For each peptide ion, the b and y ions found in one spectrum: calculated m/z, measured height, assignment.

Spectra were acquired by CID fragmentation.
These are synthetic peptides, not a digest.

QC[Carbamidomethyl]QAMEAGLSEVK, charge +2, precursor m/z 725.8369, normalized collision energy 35
832.441  100 "y8"; 703.398  91 "y7"; 632.361  73 "y6"; 963.482  68 "y9"; 462.256  59 "y4"; 1034.519  41 "y10";
1162.577  23 "y11"; 575.340  14 "y5"; 661.808  14 "y12^2+"; 1304.561  14 "b12"; 246.181  9 "y2"; 289.096  9 "b2";
375.224  9 "y3"; 488.192  9 "b4"; 581.792  9 "y11^2+"; 619.233  9 "b5"; 748.275  9 "b6"; 819.312  9 "b7";
989.418  9 "b9"; 876.334  5 "b8"

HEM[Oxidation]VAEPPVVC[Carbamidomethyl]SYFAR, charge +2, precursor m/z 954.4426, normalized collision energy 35
1195.593  100 "y10"; 713.292  34 "b6"; 1324.635  15 "y11"; 1395.673  14 "y12"; 584.250  7 "b5"; 513.213  5 "b4";
803.350  5 "y6"; 902.419  5 "y7"; 1098.540  5 "y9"; 1494.741  5 "y13"; 1641.776  5 "y14"; 414.144  2 "b3";
598.300  2 "y10^2+"; 867.387  2 "b15^2+"; 1006.466  2 "b9"; 1105.535  2 "b10"; 556.288  1 "y4"; 643.320  1 "y5"

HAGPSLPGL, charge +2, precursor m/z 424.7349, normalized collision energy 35
563.294  100 "b6"; 286.176  85 "y3"; 330.677  3 "b7^2+"; 717.368  3 "b8"; 359.188  2 "b8^2+"

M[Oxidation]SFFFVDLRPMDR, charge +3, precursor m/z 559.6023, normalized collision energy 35
394.216  100 "y6^2+"; 721.866  71 "y11^2+"; 648.332  48 "y10^2+"; 574.798  44 "y9^2+"; 501.263  19 "y8^2+"; 765.382  12 "y12^2+";
382.143  10 "b3"; 890.375  9 "b7"; 235.075  8 "b2"; 451.729  8 "y7^2+"; 518.239  8 "y4"; 529.212  5 "b4";
628.810  4 "b10^2+"; 175.119  3 "y1"; 676.280  2 "b5"; 751.844  2 "b12^2+"; 787.424  2 "y6"; 337.674  1 "y5^2+";
580.284  1 "b9^2+"; 674.340  1 "y5"; 775.348  1 "b6"

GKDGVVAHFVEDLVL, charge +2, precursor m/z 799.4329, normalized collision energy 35
684.351  100 "b13^2+"; 733.886  56 "b14^2+"; 627.809  21 "b12^2+"; 1010.542  15 "b10"; 911.473  13 "b9"; 556.309  10 "b6";
457.241  6 "b5"; 764.405  6 "b8"; 1139.584  6 "b11"; 1367.695  6 "b13"; 1254.611  5 "b12"; 570.296  4 "b11^2+";
971.520  4 "y8"; 1042.557  4 "y9"; 770.922  3 "y14^2+"; 1141.625  3 "y10"; 1297.715  2 "y12"; 301.151  1 "b3";
358.172  1 "b4"; 505.775  1 "b10^2+"

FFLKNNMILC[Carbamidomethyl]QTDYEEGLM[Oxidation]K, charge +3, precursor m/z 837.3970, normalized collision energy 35
1008.534  100 "b8"; 1101.477  97 "y9"; 1000.429  95 "y8"; 751.829  94 "y12^2+"; 695.287  89 "y11^2+"; 813.394  88 "b13^2+";
885.402  80 "y7"; 1121.618  80 "b9"; 755.881  77 "b12^2+"; 722.339  61 "y6"; 895.449  59 "b7"; 593.296  58 "y5";
1108.523  52 "y18^2+"; 808.371  48 "y13^2+"; 1023.969  48 "b16^2+"; 464.254  42 "y4"; 1182.539  42 "b19^2+"; 1229.535  39 "y10";
705.357  36 "b11^2+"; 959.447  36 "b15^2+"; 1389.566  33 "y11"; 615.271  31 "y10^2+"; 504.770  27 "b8^2+"; 1052.479  27 "b17^2+";
1281.648  22 "b10"; 641.328  20 "b10^2+"; 294.148  16 "y2"; 650.366  16 "b5"; 764.409  16 "b6"; 408.228  14 "b3";
894.926  14 "b14^2+"; 1502.650  14 "y12"; 561.312  12 "b9^2+"; 873.891  12 "y14^2+"; 295.144  9 "b2"; 448.228  9 "b7^2+";
536.323  9 "b4"; 987.934  8 "y16^2+"; 1051.981  8 "y17^2+"; 551.242  6 "y9^2+"; 361.673  5 "y6^2+"; 407.232  5 "y3";
930.912  5 "y15^2+"; 268.665  3 "b4^2+"; 1182.058  3 "y19^2+"; 1409.707  3 "b11"; 382.708  2 "b6^2+"; 500.718  2 "y8^2+"

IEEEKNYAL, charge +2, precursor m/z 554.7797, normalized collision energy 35
866.425  100 "y7"; 489.232  92 "b8^2+"; 977.457  60 "b8"; 243.134  42 "b2"; 480.245  40 "y4"; 906.420  32 "b7";
501.219  18 "b4"; 453.714  15 "b7^2+"; 737.383  14 "y6"; 203.139  10 "y2"; 372.177  9 "b3"; 608.340  9 "y5";
995.468  9 "y8"; 629.314  6 "b5"; 498.238  5 "y8^2+"; 743.357  4 "b6"; 366.202  3 "y3"; 433.716  1 "y7^2+"

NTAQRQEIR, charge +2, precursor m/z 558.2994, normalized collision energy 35
828.396  100 "b7"; 288.203  70 "y2"; 829.464  33 "y6"; 941.480  17 "b8"; 175.119  11 "y1"; 545.304  7 "y4";
571.295  4 "b5"; 699.353  4 "b6"; 216.098  3 "b2"; 417.246  3 "y3"; 450.754  3 "y7^2+"; 501.278  3 "y8^2+";
415.194  2 "b4"; 414.702  1 "b7^2+"

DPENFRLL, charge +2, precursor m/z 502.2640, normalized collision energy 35
444.751  100 "y7^2+"; 436.717  72 "b7^2+"; 662.398  64 "y5"; 548.355  47 "y4"; 342.130  32 "b3"; 759.342  31 "b6";
791.441  30 "y6"; 872.426  28 "b7"; 401.287  26 "y3"; 456.173  26 "b4"; 213.087  18 "b2"; 603.241  17 "b5";
245.186  12 "y2"; 380.175  11 "b6^2+"; 888.494  5 "y7"; 396.224  3 "y6^2+"

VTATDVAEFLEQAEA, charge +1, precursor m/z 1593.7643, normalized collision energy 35
1375.674  100 "b13"; 1504.717  91 "b14"; 1304.637  55 "b12"; 1176.578  40 "b11"; 1047.536  26 "b10"; 934.452  11 "b9";
1393.648  7 "y13"; 807.388  5 "y7"; 936.431  4 "y8"; 658.341  3 "b7"; 787.383  3 "b8"; 1007.468  2 "y9";
1221.563  2 "y11"; 1322.611  2 "y12"; 587.304  1 "b6"

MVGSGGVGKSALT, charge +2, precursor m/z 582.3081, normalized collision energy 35
522.779  100 "b12^2+"; 933.500  36 "y11"; 931.467  35 "b11"; 576.335  23 "y6"; 1044.551  19 "b12"; 466.237  12 "b11^2+";
588.281  11 "b7"; 789.446  11 "y9"; 516.788  10 "y12^2+"; 519.314  9 "y5"; 732.425  9 "y8"; 231.116  8 "b2";
233.150  8 "y2"; 773.397  8 "b9"; 467.254  7 "y11^2+"; 489.213  6 "b6"; 375.170  5 "b4"; 876.479  5 "y10";
675.404  4 "y7"; 860.429  4 "b10"; 432.191  3 "b5"; 438.743  3 "y10^2+"; 645.302  3 "b8"; 288.138  2 "b3";
391.219  2 "y4"; 1032.568  2 "y12"; 387.202  1 "b9^2+"